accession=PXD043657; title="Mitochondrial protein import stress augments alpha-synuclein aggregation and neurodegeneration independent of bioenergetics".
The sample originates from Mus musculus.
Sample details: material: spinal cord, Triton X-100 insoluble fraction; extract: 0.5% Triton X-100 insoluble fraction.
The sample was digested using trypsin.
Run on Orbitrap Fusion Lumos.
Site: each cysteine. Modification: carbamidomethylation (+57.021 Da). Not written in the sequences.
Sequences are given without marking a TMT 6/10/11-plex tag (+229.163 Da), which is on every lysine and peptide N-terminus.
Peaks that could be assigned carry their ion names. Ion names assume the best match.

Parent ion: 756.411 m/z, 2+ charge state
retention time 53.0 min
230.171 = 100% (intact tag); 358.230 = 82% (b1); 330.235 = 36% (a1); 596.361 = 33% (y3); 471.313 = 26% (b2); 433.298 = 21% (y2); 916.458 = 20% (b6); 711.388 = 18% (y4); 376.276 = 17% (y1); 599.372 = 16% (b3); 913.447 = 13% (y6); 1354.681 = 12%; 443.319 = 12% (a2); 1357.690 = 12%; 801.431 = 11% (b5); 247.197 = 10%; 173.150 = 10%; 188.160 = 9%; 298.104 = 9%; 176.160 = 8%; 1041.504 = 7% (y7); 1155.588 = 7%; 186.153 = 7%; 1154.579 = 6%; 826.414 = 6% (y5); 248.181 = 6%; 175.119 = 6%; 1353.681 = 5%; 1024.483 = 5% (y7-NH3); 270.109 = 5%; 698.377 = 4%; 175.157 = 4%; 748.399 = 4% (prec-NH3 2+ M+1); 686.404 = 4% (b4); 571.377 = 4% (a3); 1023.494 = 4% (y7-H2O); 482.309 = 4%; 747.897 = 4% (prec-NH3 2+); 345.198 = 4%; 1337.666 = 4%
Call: QIQSDDYGK
Conf.: 99%
Chemical formula: C60[13C]8H108N14[15N]2O22 | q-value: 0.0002 | Source protein: Spectrin beta chain, non-erythrocytic 1 (Sptbn1, Q62261) | Location: 1402-1410 | Taxon: Mus musculus | Termini: one end was not made by the enzyme | Order taken from the database: none